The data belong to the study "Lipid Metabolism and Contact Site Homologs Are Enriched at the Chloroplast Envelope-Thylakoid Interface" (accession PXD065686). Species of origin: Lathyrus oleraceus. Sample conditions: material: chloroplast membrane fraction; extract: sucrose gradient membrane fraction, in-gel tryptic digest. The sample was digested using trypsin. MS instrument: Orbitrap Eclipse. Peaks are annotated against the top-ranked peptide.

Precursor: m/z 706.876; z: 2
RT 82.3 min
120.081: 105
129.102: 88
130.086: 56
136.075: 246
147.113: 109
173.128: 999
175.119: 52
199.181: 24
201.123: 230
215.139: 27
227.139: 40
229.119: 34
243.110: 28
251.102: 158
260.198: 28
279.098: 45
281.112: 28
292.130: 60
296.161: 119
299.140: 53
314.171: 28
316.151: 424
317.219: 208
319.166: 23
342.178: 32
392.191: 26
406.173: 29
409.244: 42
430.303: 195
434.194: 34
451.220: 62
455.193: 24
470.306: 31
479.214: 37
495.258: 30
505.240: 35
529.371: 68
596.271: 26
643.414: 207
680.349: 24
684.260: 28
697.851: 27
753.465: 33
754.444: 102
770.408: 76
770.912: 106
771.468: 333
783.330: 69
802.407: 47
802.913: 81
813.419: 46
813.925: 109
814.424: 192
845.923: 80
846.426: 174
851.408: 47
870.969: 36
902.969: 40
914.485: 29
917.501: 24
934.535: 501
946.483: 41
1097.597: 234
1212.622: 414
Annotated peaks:
a2	173.128
y8	934.535
b3	316.151
y10	1212.622
y7	771.468
Y immonium	136.075
y9	1097.597
b2	201.123
y3	317.219
y6	643.414
y4	430.303
int DY-CO	251.102
y1	147.113
y7-NH3	754.444
y1-H2O	129.102
y5	529.371
a4	451.220
int YQ	292.130
y1-NH3	130.086
int DY	279.098
b4	479.214
int YQNV	505.240
int LD	229.119
int QNV	342.178
int YQN	406.173
int QN	243.110
y2	260.198
y8-NH3	917.501
int YYQ	455.193
Assignment: SLDYYQNVLGLK
Estimated confidence: very strong, 99%
Other candidates: none close
Mods: none | Calculated mass: 1411.7347 Da | Share of listed intensity explained: 72% | Order taken from the database: S1-L2